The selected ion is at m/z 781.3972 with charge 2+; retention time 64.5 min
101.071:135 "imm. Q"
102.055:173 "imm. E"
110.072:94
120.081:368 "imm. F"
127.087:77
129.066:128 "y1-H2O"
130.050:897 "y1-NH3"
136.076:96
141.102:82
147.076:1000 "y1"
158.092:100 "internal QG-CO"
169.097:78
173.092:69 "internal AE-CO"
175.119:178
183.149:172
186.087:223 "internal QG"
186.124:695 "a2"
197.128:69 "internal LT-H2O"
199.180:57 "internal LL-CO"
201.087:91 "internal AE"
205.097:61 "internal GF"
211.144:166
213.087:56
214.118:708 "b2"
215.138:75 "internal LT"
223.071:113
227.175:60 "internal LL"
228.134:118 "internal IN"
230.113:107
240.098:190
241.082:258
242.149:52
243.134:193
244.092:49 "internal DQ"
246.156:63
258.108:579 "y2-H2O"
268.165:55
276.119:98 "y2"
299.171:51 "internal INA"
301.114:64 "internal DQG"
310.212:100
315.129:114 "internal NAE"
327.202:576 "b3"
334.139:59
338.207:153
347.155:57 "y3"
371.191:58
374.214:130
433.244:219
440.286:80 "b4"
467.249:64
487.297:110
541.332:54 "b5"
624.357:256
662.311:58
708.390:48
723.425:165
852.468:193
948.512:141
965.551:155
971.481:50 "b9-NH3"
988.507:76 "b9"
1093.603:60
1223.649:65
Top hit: NVLLTDQGFINAEQ (confident)
Monoisotopic mass: 1560.7784 Da
Backbone bonds with an ion: 8 of 13
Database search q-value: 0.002
Source protein: Protein translocase subunit SecA (secA, Q55357)
Protein's organism: Synechococcus elongatus
Precursor neutral mass: 1560.780 Da
Cleavage: one end was not made by the enzyme
Residues whose order the peaks leave open: N1-V2, D6-F9, I10-N11

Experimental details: The specimen is from Synechococcus elongatus PCC 7942 = FACHB-805. Experimental condition: strain: PCC 7942; material: isolated thylakoid membranes; genotype: wild type; medium: BG11; treatment: growth light (40 µmol photons m-2 s-1); time: 14 days. The digestion used trypsin. Data were collected on Q Exactive.